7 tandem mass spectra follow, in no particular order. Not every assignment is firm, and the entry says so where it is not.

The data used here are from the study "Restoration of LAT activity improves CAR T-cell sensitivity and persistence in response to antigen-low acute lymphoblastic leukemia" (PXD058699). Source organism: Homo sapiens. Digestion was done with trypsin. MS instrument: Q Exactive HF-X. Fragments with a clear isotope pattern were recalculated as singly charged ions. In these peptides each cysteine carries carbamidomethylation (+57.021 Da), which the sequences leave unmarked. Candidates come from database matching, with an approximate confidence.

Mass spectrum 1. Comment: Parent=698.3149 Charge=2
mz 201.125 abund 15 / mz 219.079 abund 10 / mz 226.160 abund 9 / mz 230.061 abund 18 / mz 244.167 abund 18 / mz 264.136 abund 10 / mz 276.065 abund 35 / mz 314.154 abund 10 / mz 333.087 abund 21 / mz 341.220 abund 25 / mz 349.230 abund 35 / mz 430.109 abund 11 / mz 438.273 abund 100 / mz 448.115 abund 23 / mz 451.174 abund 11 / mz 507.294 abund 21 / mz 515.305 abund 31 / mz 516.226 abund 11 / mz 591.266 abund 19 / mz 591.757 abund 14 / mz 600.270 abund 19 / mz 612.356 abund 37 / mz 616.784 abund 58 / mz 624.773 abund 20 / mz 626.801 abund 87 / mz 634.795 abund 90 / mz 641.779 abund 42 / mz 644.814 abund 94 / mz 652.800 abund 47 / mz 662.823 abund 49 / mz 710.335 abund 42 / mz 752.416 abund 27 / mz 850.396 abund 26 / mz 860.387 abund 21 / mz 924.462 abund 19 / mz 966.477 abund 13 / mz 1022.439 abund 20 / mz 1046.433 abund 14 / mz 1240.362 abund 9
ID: LSMEDSKS(ph)PPPK [very likely]; alternatively LSMEDS(ph)KSPPPK [long shot]
Chemical formula: C56H95N14O23PS | Protein match: Regulation of nuclear pre-mRNA domain-containing protein 1B (RPRD1B, Q9NQG5) | Protein's organism: Homo sapiens | Stretches of unproven order: M3-S8, P11-K12
Interpreted peaks (best match):
| m/z | ion |
|---|---|
| 201.125 | b2 |
| 244.167 | y2 |
| 314.154 | b3-H2O |
| 341.220 | y3 |
| 438.273 | y4 |
| 507.294 | y5-H3PO4 |
| 641.779 | y11^2 |
| 860.387 | b8-H3PO4 |

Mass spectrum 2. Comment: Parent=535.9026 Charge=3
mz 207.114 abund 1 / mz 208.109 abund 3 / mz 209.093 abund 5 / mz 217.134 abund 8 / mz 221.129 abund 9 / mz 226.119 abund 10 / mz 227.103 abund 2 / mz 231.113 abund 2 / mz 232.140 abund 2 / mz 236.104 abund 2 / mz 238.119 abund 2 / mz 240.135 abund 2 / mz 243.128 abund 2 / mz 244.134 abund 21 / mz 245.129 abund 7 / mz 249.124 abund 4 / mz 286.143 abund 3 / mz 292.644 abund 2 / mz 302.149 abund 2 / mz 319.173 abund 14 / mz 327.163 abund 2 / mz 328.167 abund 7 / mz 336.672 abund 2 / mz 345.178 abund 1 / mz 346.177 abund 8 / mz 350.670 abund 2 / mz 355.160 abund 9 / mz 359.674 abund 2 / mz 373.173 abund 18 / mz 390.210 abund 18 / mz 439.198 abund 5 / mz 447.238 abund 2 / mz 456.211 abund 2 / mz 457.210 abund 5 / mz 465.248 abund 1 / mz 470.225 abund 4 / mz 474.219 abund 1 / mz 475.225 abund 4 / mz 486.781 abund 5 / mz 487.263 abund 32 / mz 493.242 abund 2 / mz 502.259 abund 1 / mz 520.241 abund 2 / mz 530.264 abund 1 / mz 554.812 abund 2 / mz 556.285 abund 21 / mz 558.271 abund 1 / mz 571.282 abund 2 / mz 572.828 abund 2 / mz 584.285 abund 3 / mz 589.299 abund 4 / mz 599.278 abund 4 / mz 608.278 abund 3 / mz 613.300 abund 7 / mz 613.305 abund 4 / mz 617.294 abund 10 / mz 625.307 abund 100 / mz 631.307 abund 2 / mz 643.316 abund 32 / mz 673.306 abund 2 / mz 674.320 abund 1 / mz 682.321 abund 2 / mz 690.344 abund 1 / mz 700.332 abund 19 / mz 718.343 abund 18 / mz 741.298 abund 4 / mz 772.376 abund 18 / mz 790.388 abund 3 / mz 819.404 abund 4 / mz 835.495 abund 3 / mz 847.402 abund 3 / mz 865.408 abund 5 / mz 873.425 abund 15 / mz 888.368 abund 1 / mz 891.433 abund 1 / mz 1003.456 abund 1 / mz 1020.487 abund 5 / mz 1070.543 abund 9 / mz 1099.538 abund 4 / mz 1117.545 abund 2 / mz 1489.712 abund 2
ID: DKEPFTFSS(ph)PASGR [very likely]
Chemical formula: C67H101N18O26P | Protein match: Transcription initiation factor TFIID subunit 2 (TAF2, Q6P1X5) | Protein's organism: Homo sapiens | Stretches of unproven order: D1-E3, S8-S9, G13-R14
Interpreted peaks:
| m/z | ion |
|---|---|
| 217.134 | internal PF-CO |
| 221.129 | internal FT-CO |
| 226.119 | b2-H2O |
| 227.103 | b2-NH3 |
| 231.113 | internal FT-H2O |
| 232.140 | y2 |
| 245.129 | internal PF |
| 249.124 | internal FT |
| 302.149 | y3-NH3 |
| 319.173 | y3 |
| 328.167 | internal PFT-H2O |
| 345.178 | a3 |
| 346.177 | internal PFT |
| 350.670 | b6-H2O^2 |
| 355.160 | b3-H2O |
| 359.674 | b6^2 |
| 373.173 | b3 |
| 390.210 | y4 |
| 470.225 | b4 |
| 487.263 | y5 |
| 493.242 | internal PFTF |
| 556.285 | y6-H3PO4 |
| 589.299 | a5 |
| 599.278 | b5-H2O |
| 617.294 | b5 |
| 643.316 | y7-H3PO4 |
| 690.344 | a6 |
| 700.332 | b6-H2O |
| 718.343 | b6 |
| 741.298 | y7 |
| 790.388 | y8-H3PO4 |
| 847.402 | b7-H2O |
| 865.408 | b7 |
| 888.368 | y8 |
| 891.433 | y9-H3PO4 |

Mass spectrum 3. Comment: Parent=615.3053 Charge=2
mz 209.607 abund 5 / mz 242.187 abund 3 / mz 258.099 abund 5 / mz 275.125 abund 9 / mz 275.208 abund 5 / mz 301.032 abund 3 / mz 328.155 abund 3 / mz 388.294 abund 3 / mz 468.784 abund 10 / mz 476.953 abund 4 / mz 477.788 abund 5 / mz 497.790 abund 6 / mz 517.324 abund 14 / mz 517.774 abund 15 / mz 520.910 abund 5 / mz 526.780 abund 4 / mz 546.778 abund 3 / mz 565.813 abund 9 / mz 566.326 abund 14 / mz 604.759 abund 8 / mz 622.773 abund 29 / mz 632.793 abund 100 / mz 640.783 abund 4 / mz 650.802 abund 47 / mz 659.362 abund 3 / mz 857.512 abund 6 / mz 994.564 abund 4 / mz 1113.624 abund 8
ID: HHAS(ph)ISELKK [likely]; alternatively HHASIS(ph)ELKK [long shot]
Protein match: Protein 4.1 (EPB41, P11171) | Protein's organism: Homo sapiens
Interpreted peaks (best match):
| m/z | ion |
|---|---|
| 275.125 | b2 |
| 275.208 | y2 |
| 328.155 | b3-H2O |
| 388.294 | y3 |
| 497.790 | y9-H3PO4^2 |
| 546.778 | y9^2 |
| 566.326 | prec-H3PO4^2 |
| 857.512 | y8-H3PO4 |
| 994.564 | y9-H3PO4 |

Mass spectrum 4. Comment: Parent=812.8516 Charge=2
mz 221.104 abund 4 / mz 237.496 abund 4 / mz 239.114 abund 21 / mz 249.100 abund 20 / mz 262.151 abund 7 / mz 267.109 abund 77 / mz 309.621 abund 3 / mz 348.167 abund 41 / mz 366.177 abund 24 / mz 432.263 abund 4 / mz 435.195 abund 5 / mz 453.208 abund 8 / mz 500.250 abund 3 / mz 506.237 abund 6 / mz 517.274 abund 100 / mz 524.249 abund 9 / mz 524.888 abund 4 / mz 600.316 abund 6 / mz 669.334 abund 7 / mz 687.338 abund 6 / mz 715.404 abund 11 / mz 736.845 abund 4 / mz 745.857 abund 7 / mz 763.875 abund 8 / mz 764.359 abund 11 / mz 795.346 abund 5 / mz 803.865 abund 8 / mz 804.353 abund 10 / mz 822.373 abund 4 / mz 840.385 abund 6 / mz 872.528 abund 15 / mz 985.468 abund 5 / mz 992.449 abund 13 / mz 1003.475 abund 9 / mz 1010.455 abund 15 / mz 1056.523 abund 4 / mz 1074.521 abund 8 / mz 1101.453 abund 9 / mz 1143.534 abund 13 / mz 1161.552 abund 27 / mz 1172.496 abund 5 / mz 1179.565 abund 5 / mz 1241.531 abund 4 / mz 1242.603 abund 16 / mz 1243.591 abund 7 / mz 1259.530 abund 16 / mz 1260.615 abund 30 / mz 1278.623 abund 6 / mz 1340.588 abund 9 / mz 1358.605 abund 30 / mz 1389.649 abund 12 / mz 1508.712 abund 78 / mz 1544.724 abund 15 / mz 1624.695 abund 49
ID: HEVSASTQST(ph)PASSR [very likely]; alternatively HEVSASTQS(ph)TPASSR [long shot]
Chemical formula: C61H102N21O29P | Protein match: Spectrin beta chain, non-erythrocytic 1 (SPTBN1, Q01082) | Protein's organism: Homo sapiens | Stretches of unproven order: H1-E2, S6-Q8, S9-T10, P11-S13, S14-R15
Interpreted peaks (best match):
| m/z | ion |
|---|---|
| 239.114 | a2 |
| 249.100 | b2-H2O |
| 262.151 | y2 |
| 267.109 | b2 |
| 348.167 | b3-H2O |
| 366.177 | b3 |
| 435.195 | b4-H2O |
| 453.208 | b4 |
| 500.250 | y5-NH3 |
| 506.237 | b5-H2O |
| 517.274 | y5 |
| 524.249 | b5 |
| 600.316 | y6-H3PO4 |
| 687.338 | y7-H3PO4 |
| 822.373 | b8-H2O |
| 840.385 | b8 |
| 1003.475 | y10-H3PO4 |
| 1010.455 | b10-H3PO4 |
| 1074.521 | y11-H3PO4 |
| 1101.453 | y10 |
| 1161.552 | y12-H3PO4 |
| 1172.496 | y11 |
| 1259.530 | y12 |
| 1260.615 | y13-H3PO4 |
| 1340.588 | y13-H2O |
| 1358.605 | y13 |
| 1624.695 | prec |

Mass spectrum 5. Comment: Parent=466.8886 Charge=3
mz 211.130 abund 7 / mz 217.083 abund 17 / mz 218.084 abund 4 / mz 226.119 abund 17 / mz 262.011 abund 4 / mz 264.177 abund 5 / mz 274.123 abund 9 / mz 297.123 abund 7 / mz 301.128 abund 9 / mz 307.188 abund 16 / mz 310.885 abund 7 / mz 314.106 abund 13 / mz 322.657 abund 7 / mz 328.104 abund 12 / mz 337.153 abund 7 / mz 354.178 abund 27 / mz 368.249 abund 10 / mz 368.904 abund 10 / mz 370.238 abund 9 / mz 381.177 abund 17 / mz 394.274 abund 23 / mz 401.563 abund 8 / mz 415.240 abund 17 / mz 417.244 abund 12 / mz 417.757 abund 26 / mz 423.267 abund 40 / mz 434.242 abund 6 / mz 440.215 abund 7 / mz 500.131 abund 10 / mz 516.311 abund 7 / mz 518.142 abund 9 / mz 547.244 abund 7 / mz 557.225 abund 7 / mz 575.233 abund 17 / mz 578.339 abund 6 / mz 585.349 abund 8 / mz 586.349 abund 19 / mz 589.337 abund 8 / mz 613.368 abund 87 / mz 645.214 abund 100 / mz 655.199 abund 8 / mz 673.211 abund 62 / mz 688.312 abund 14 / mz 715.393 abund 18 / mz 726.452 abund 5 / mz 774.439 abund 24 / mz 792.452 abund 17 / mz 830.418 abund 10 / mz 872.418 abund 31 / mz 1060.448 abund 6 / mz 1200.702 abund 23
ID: HS(ph)GSSHLPQQLK [likely]; alternatively HSGS(ph)SHLPQQLK [long shot]
Protein match: TLE family member 5 (TLE5, Q08117) | Protein's organism: Homo sapiens
Interpreted peaks (best match):
| m/z | ion |
|---|---|
| 307.188 | y5^2 |
| 328.104 | b6-H2O^2 |
| 354.178 | internal PQQ |
| 516.311 | y4 |
| 518.142 | b5-H2O |
| 575.233 | b6-H3PO4 |
| 613.368 | y5 |
| 645.214 | a6 |
| 655.199 | b6-H2O |
| 673.211 | b6 |
| 688.312 | b7-H3PO4 |
| 726.452 | y6 |

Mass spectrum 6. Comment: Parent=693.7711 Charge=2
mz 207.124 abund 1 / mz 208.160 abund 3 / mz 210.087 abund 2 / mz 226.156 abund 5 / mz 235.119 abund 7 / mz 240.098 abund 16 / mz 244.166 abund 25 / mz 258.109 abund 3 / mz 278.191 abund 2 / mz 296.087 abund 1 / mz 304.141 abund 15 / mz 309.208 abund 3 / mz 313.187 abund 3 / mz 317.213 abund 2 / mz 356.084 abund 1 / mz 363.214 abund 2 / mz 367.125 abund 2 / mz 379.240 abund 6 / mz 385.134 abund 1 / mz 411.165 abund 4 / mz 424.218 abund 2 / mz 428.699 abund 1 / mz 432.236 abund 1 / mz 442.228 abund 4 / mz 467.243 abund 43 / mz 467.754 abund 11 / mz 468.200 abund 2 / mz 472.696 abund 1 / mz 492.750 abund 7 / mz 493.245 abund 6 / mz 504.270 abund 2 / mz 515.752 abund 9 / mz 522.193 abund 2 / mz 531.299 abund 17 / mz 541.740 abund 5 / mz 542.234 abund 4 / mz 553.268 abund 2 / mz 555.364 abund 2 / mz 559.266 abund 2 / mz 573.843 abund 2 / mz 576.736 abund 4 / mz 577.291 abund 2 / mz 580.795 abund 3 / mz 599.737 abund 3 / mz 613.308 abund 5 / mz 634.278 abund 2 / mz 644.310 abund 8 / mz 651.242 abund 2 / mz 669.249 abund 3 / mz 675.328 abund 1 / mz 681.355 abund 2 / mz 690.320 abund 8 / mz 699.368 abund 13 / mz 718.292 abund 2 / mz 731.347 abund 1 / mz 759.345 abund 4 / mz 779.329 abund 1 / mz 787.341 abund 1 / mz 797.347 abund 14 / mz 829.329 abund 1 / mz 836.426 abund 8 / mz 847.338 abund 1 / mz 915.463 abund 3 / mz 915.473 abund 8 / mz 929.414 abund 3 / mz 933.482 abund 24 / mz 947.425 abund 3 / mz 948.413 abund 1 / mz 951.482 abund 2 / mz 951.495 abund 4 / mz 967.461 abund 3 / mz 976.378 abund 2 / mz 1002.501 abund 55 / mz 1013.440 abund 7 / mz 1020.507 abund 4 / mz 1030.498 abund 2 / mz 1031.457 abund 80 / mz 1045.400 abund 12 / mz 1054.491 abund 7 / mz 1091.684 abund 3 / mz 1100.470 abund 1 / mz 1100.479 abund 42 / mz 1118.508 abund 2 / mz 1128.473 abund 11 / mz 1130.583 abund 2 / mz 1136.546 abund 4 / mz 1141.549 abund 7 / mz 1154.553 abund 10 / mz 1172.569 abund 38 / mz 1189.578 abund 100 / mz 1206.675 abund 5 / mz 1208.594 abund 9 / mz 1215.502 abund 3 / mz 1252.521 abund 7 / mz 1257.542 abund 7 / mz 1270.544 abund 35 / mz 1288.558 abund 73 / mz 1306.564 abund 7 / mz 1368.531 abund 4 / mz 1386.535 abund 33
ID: TSS(ph)PHKEES(ph)PK [toss-up]; alternatively T(ph)SSPHKEES(ph)PK [long shot]; alternatively TS(ph)SPHKEES(ph)PK [long shot]
Protein match: Poly(A) polymerase alpha (PAPOLA, P51003) | Protein's organism: Homo sapiens
Interpreted peaks (best match):
| m/z | ion |
|---|---|
| 226.156 | y2-H2O |
| 244.166 | y2 |
| 258.109 | b3-H3PO4 |
| 313.187 | y3-H3PO4 |
| 356.084 | b3 |
| 363.214 | internal PHK |
| 411.165 | y3 |
| 442.228 | y4-H3PO4 |
| 467.243 | y8-H3PO4^2 |
| 522.193 | y4-H2O |
| 599.737 | y9^2 |
| 651.242 | y5-H2O |
| 669.249 | y5 |
| 699.368 | y6-H3PO4 |
| 718.292 | b6 |
| 779.329 | y6-H2O |
| 797.347 | y6 |
| 829.329 | b7-H2O |
| 836.426 | y7-H3PO4 |
| 847.338 | b7 |
| 933.482 | y8-H3PO4 |
| 976.378 | b8 |
| 1013.440 | y8-H2O |
| 1031.457 | y8 |
| 1045.400 | b9-H3PO4 |
| 1100.479 | y9-H3PO4 |
| 1386.535 | prec |

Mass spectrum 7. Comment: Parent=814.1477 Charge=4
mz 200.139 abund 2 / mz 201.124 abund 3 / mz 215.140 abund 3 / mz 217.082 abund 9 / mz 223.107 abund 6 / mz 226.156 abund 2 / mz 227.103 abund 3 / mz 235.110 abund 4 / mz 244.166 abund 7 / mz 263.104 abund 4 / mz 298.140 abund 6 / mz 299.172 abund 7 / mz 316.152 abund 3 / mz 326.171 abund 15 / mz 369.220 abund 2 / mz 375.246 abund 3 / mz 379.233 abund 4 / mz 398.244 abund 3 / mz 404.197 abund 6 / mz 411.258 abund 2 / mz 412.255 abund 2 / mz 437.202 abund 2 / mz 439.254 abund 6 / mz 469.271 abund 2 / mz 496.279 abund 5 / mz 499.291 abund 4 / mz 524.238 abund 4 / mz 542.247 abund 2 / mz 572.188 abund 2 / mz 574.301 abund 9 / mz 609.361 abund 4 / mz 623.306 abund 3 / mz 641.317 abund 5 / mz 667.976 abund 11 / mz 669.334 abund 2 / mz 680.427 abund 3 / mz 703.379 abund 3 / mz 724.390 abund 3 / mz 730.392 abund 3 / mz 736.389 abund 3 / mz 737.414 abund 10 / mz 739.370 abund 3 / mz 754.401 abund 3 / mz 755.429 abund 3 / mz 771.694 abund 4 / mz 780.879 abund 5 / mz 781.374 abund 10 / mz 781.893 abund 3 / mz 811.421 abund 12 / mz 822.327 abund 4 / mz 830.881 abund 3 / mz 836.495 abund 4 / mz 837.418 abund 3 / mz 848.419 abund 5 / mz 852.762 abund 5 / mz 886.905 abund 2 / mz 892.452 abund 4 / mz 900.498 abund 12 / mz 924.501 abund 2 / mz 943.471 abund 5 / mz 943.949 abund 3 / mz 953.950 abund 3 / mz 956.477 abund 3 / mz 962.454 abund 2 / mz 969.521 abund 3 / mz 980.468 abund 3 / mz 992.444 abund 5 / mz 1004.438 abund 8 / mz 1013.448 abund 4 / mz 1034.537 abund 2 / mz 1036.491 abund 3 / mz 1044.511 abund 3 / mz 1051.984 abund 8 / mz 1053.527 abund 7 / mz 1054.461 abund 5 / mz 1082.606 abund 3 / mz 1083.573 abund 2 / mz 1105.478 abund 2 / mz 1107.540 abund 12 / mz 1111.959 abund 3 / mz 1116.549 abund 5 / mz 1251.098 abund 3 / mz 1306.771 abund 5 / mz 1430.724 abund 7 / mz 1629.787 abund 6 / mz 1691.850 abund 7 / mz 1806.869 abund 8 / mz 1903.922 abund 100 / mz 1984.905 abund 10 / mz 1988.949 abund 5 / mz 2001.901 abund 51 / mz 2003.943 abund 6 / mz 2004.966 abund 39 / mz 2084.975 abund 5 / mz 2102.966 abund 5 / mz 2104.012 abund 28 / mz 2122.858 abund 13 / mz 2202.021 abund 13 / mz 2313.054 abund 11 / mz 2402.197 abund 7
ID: VSEPVEIGIQVTPDEDDHLLS(ph)PTKGICPK [very likely]; alternatively VSEPVEIGIQVTPDEDDHLLSPT(ph)KGICPK [long shot]
Chemical formula: C138H226N35O51PS | Protein match: B-cell lymphoma/leukemia 11B (BCL11B, Q9C0K0) | Protein's organism: Homo sapiens | Stretches of unproven order: V1-E3, P4-E6, P13-E15, H18-S21, P22-K24, G25-I26
Interpreted peaks (best match):
| m/z | ion |
|---|---|
| 201.124 | internal VT |
| 217.082 | internal SE |
| 226.156 | y2-H2O |
| 227.103 | internal EP |
| 244.166 | y2 |
| 298.140 | b3-H2O |
| 299.172 | internal GIQ |
| 316.152 | b3 |
| 326.171 | internal EPV |
| 398.244 | internal GIQV |
| 404.197 | y3 |
| 412.255 | internal IGIQ |
| 439.254 | internal PVEI |
| 496.279 | internal PVEIG |
| 572.188 | internal PDEDD |
| 574.301 | y5 |
| 609.361 | internal PVEIGI |
| 623.306 | b6-H2O |
| 641.317 | b6 |
| 667.976 | y17^3 |
| 724.390 | y13-H3PO4^2 |
| 736.389 | b7-H2O |
| 754.401 | b7 |
| 781.893 | y14-H3PO4^2 |
| 811.421 | b8 |
| 830.881 | y14^2 |
| 886.905 | y15-NH3^2 |
| 900.498 | y8 |
| 924.501 | b9 |
| 969.521 | y9-H3PO4 |
| 992.444 | y17-H2O^2 |
| 1034.537 | b10-H2O |
| 1036.491 | b28^3 |
| 1051.984 | y18^2 |
| 1082.606 | y10-H3PO4 |
| 1116.549 | y20-H3PO4^2 |
| 1430.724 | y12 |
| 1691.850 | y15-H3PO4 |
| 1806.869 | y16-H3PO4 |
| 1903.922 | y17-H3PO4 |
| 1984.905 | y17-NH3 |
| 2001.901 | y17 |
| 2004.966 | y18-H3PO4 |
| 2102.966 | y18 |
| 2104.012 | y19-H3PO4 |
| 2202.021 | y19 |
| 2313.054 | y20-NH3 |
| 2402.197 | y22-H3PO4 |